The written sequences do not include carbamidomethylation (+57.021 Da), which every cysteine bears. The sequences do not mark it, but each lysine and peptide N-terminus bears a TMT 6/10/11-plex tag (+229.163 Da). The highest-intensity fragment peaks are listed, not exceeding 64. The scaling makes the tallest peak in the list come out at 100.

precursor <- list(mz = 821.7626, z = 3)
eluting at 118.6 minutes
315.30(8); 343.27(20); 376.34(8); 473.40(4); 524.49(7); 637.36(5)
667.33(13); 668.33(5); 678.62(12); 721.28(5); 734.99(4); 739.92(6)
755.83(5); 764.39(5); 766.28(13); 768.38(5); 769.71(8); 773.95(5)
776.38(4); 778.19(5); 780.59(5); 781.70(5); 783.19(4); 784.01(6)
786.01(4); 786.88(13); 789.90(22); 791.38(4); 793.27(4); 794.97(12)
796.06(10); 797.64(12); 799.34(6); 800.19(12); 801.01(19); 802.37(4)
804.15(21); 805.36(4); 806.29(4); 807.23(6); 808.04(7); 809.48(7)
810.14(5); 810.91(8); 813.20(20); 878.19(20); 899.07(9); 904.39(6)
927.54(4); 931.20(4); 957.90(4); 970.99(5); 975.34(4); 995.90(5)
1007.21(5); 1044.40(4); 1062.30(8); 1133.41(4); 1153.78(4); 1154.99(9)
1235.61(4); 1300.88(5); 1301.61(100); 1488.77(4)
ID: IAALNASSTIEDDHEGSFK
Certainty: 0.99
Error: -1.4 ppm
Share of listed intensity explained: 18%
Cleavages seen: 7 of 18
Order taken from the database: A2-S7, S8-E11, D12-E15
Fragment ions:
mz,ion
315.30,a1
343.27,b1
376.34,y1
667.33,y4
668.33,y4 iso1
766.28,b13++ or b6-NH3
797.64,y12++
899.07,b15++
927.54,b16++
970.99,b17++
1044.40,b18++
1300.88,b11

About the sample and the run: Sample from Homo sapiens. Experimental condition: run type: fraction series; material: hiPSC-derived pancreatic endocrine cells and adult pancreatic islets (mixed in TMT pool); extract: basic pH reversed-phase peptide fraction. Enzymatic digestion was performed using trypsin. The measurements used Orbitrap Fusion as the mass spectrometer and CID for fragmentation. Fragment tolerance: 0.5 m/z.